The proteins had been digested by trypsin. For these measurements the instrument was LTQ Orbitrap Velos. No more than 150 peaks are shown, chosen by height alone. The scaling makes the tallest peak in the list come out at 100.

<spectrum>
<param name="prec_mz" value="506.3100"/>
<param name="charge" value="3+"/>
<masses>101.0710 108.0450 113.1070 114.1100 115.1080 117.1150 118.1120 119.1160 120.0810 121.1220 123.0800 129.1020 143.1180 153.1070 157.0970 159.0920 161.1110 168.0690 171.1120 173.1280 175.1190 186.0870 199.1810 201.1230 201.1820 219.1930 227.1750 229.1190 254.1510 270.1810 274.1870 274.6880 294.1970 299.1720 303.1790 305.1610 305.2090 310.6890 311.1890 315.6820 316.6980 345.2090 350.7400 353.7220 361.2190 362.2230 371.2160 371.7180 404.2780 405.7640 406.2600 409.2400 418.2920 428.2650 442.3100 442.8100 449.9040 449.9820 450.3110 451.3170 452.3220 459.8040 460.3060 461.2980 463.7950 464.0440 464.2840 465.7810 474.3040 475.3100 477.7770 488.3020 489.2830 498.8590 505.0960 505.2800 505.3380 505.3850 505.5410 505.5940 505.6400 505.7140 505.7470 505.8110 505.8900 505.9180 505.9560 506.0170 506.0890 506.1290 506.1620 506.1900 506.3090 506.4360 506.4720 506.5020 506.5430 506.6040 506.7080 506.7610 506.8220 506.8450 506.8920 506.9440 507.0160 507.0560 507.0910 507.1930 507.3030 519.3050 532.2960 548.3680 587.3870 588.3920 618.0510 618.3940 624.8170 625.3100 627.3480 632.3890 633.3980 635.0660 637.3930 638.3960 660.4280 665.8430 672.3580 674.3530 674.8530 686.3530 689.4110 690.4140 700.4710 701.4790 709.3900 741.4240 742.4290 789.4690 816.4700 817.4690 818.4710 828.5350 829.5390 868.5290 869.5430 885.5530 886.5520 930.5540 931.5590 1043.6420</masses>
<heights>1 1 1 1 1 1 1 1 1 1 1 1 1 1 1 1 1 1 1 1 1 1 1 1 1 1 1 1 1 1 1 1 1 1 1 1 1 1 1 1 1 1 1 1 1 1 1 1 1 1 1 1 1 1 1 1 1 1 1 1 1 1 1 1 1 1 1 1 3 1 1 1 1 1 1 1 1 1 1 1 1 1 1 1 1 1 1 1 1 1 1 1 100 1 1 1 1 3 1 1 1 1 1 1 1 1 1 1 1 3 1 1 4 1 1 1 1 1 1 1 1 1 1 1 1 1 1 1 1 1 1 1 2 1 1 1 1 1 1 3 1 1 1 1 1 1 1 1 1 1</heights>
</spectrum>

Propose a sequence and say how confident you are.
(itraq8)-VDIGQILISVR, 90%

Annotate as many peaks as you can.
587.3870 -> y5 | 817.4690 -> b5 | 519.3050 -> b2 | 474.3040 -> y4 | 700.4710 -> y6 | 361.2190 -> y3 | 632.3890 -> b3 | 930.5540 -> b6 | 175.1190 -> y1 | 818.4710 -> b5 M+1 | 588.3920 -> y5 M+1 | 689.4110 -> b4 | 186.0870 -> int GQ | 404.2780 -> b1 | 885.5530 -> y8 | 828.5350 -> y7 | 701.4790 -> y6 M+1 | 143.1180 -> int IG-CO | 201.1230 -> int IS | 475.3100 -> y4 M+1 | 868.5290 -> y8-NH3 | 227.1750 -> int IL | 931.5590 -> b6 M+1 | 199.1810 -> int IL-CO | 101.0710 -> imm. Q | 405.7640 -> y7-H2O++ | 173.1280 -> int IS-CO | 406.2600 -> y7-NH3++ | 633.3980 -> b3 M+1 | 886.5520 -> y8 M+1 | 1043.6420 -> b7 | 294.1970 -> y5++ | 274.1870 -> y2 | 171.1120 -> int IG | 690.4140 -> b4 M+1 | 121.1220 -> tag reporter | 350.7400 -> y6++ | 362.2230 -> y3 M+1 | 299.1720 -> int IGQ | 113.1070 -> tag reporter | 829.5390 -> y7 M+1 | 114.1100 -> tag reporter | 115.1080 -> tag reporter | 229.1190 -> int DI | 119.1160 -> tag reporter | 118.1120 -> tag reporter | 117.1150 -> tag reporter